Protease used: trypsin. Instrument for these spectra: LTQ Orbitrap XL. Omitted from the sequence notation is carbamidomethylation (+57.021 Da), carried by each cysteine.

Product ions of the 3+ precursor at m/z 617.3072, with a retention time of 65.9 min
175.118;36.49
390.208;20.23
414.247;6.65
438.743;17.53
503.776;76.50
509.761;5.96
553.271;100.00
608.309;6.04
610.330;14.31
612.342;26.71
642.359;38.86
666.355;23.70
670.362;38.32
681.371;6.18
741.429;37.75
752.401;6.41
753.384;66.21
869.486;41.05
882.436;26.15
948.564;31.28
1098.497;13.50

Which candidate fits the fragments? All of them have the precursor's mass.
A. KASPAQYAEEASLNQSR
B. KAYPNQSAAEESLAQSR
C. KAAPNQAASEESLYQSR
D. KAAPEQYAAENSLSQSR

Choice C (KAAPNQAASEESLYQSR). b and y ions matched to peaks: 2 for A, 2 for B, 10 for C and 2 for D.

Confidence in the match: firm
Fragment assignments:
175.118: y1
390.208: y3
553.271: y4
666.355: y5
753.384: y6
882.436: y7
1098.497: y9
610.330: b6
681.371: b7
752.401: b8